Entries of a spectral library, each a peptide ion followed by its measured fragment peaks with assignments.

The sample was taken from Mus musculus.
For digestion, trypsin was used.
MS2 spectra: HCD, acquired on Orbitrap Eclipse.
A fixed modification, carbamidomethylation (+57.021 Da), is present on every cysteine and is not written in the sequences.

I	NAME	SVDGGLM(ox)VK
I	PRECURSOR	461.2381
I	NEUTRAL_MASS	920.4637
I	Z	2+
# mz  int  label
84.044  4
84.081  9  imm. K-NH3
85.010  2
86.091  1
86.096  20  imm. L/I
87.055  4
92.016  3
101.071  7
102.055  3
110.071  8
114.091  5
120.081  6
129.102  17  y1-H2O
130.086  3  y1-NH3
136.076  5
141.102  3
143.118  3
147.113  3  y1
155.118  2
157.134  2
159.113  100  a2
160.043  1
175.119  3
176.020  2
178.053  3
187.108  17  b2
187.125  1
200.139  6
201.123  2
204.136  2
209.140  1
210.025  2
215.139  3
228.135  2  internal GGL
230.077  2  internal DGG
243.134  3
246.182  3  y2
249.159  3
302.136  2  b3
311.171  1
315.168  1
329.217  4  y3-CH4SO
343.162  5  internal DGGL
375.169  1  internal GGLM(ox)
393.216  4  y3
408.189  2
426.198  3
467.186  2
472.186  2
477.241  2
490.198  4
499.323  1  y5-CH4SO
506.299  1  y4
525.264  2
556.345  9  y6-CH4SO
563.320  2  y5
614.299  2
620.342  10  y6
653.366  1
671.371  34  y7-CH4SO
694.313  2
717.359  2  y7-H2O
727.380  2
735.369  31  y7
Estimated probability: 99%

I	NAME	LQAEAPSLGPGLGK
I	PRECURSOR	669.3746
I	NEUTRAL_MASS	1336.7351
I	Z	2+
# mz  int  label
101.071  3  imm. Q
110.071  4
120.081  7
129.102  18  y1-H2O
130.086  4  y1-NH3
131.118  32
136.075  6
147.113  7  y1
155.081  5  internal GP
175.119  6
178.053  10
186.123  3  y2-H2O
200.103  7  internal QA
201.087  10  internal AE
201.123  6  internal SL
204.134  9  y2
208.097  7
210.025  7
214.155  5  a2
225.123  19  b2-NH3
242.150  64  b2
244.165  3
268.166  6  internal LGP
272.124  11  internal AEA
291.146  4
296.161  4  b3-NH3
297.192  4
311.136  4  internal QAE-H2O
312.119  7
313.187  20  b3
325.186  5  internal LGPG
329.144  8  internal QAE
351.204  4
382.172  5
383.159  5
400.183  5  internal QAEA
413.245  10  y9++
414.234  4  a4
442.230  6  b4
471.293  45  y5
526.010  4
528.314  50  y6
552.917  6
566.227  3
572.083  7
584.006  4
584.239  4
594.348  5
597.584  4
603.828  10  y13-H2O++
615.578  4
622.352  8
641.396  13  y7
651.042  5
692.354  6
728.431  11  y8
807.469  7  y9-H2O
825.482  100  y9
896.519  40  y10
982.552  6
1007.551  4  y11-H2O
1025.562  20  y11
1096.338  4
1096.597  62  y12
Estimated probability: 99%